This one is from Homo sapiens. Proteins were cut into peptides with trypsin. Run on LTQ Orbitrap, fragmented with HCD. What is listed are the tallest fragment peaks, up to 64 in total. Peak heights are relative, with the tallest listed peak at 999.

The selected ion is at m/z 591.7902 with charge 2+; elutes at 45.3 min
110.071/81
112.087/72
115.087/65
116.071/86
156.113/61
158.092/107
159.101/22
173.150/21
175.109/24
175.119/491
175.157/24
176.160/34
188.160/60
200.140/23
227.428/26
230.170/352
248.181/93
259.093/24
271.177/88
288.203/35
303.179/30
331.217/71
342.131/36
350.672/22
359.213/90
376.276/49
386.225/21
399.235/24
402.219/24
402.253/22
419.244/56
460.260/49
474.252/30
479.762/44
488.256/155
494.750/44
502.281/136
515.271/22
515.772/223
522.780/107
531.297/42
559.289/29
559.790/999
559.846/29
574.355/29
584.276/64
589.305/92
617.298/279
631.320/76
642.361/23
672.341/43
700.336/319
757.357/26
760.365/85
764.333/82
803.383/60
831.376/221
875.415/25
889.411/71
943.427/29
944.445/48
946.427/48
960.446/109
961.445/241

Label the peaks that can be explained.
175.119 (y(1) +R) | 288.203 (y(2) +I) | 419.244 (y(3) +M) | 359.213 (b(1) +[+229.1629]-E) | 488.256 (b(2) +E) | 617.298 (b(3) +E) | 764.333 (b(4) +M[+15.9949]) | 158.092 (y(1)-NH3) | 271.177 (y(2)-NH3) | 402.219 (y(3)-NH3) | 502.281 (y(4)-CH4SO) | 631.320 (y(5)-CH4SO) | 760.365 (y(6)-CH4SO) | 700.336 (b(4)-CH4SO) | 831.376 (b(5)-CH4SO) | 331.217 (a(1)) | 460.260 (a(2)) | 589.305 (a(3)) | 559.790 (precursor-CH4SO++) | 112.087 (R-NH3 immonium) | 230.170 (intact tag)

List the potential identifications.
  [+229.1629]-EEEM[+15.9949]MIR: almost certain

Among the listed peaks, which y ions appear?
y1, y2 and y3.

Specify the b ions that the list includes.
b1, b2, b3 and b4.

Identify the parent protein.
Splicing factor, proline- and glutamine-rich (SFPQ, P23246), residues 575 to 581.